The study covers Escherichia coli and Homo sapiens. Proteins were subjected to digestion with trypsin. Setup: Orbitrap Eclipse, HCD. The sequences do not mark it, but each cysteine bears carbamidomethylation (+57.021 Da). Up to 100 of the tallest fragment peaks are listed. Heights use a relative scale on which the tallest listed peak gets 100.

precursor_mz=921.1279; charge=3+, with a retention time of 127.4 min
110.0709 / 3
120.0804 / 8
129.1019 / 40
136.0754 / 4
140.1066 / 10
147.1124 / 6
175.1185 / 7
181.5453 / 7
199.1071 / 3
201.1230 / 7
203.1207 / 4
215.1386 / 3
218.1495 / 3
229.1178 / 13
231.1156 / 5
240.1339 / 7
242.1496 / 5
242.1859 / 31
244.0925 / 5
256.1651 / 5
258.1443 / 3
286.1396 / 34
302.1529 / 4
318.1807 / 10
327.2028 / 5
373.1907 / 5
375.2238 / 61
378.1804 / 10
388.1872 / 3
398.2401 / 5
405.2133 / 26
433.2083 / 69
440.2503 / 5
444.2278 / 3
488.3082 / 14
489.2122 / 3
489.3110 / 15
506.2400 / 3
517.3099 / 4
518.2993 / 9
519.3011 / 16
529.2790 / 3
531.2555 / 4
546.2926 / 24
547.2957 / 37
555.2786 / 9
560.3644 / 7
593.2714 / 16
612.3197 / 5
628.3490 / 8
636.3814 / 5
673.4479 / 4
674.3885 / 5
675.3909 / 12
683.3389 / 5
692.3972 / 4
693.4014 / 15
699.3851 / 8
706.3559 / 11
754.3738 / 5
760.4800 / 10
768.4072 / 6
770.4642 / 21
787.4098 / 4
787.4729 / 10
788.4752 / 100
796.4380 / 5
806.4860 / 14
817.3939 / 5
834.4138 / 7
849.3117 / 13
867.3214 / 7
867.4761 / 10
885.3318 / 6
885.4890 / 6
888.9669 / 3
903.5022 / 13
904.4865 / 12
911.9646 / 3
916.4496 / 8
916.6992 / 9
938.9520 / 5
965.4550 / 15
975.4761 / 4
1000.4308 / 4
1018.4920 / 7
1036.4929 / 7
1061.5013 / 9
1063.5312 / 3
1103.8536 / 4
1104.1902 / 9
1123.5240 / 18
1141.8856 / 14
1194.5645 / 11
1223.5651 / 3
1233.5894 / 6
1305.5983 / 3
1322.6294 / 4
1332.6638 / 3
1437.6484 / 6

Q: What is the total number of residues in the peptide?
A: The peptide has 26 residues.

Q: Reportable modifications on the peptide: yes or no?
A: Yes: propionylation on K6.

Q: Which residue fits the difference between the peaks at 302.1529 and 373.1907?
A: Taking the difference yields 71.0378, in agreement with alanine (A), residue mass 71.0371.

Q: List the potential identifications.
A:
#1 MVAAAK[Propionyl]ASVPTIQDQASAMQLSQCAK, 90%

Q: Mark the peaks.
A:
129.10 → y1-H2O
147.11 → y1
201.12 → y2-NH3
203.12 → a2
218.15 → y2
231.12 → b2
302.15 → b3
373.19 → b4
378.18 → y3
444.23 → b5
489.21 → y4-NH3
506.24 → y4
593.27 → y5
628.35 → b6
699.39 → b7
706.36 → y6
768.41 → b8-H2O
817.39 → y7-NH3
834.41 → y7
867.48 → b9-H2O
885.49 → b9
938.95 → y17^2
965.46 → y8
1036.49 → y9
1123.52 → y10
1194.56 → y11
1305.60 → y12-NH3
1322.63 → y12
1437.65 → y13

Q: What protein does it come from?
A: Talin-1 (TLN1, Q9Y490, Homo sapiens), residues 1000 to 1025.

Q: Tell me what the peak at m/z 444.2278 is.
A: mz=444.2278; ion=b5; description=the first 5 residues (MVAAA), charge 1+

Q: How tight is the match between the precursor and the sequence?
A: Calculated m/z: 921.1276; error: +0.4 ppm.

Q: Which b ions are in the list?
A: b2, b3, b4, b5, b6, b7 and b9.